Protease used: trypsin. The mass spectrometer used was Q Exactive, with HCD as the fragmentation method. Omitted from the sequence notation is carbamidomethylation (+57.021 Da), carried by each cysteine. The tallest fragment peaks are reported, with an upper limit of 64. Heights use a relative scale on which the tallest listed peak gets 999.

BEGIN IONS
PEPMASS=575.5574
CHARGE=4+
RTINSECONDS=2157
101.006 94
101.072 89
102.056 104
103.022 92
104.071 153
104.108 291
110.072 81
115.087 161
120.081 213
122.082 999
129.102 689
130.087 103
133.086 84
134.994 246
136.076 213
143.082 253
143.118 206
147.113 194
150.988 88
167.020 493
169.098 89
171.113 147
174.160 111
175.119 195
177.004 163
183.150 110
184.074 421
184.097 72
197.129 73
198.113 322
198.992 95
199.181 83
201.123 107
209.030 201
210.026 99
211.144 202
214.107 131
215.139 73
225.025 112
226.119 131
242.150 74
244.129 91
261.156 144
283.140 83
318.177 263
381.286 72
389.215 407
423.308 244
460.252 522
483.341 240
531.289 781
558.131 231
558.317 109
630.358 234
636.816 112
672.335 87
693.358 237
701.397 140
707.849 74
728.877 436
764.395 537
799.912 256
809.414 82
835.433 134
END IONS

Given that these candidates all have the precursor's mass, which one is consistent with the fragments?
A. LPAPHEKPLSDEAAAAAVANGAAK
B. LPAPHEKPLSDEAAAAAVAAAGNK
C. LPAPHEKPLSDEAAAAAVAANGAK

B - LPAPHEKPLSDEAAAAAVAAAGNK. Number of matched b and y ions: 11 for A, 14 for B and 12 for C.

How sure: 0.99
Fragment assignments: y1 = 147.113; y2 = 261.156; y3 = 318.177; y4 = 389.215; y5 = 460.252; y6 = 531.289; y7 = 630.358; y8 = 701.397; b2 = 211.144; b13^2 = 693.358; b14^2 = 728.877; b15^2 = 764.395; b16^2 = 799.912; b17^2 = 835.433; y1-H2O = 129.102; y1-NH3 = 130.087; y2-NH3 = 244.129; a2 = 183.150; AAV internal = 242.150; imm(E) = 102.056; imm(H) = 110.072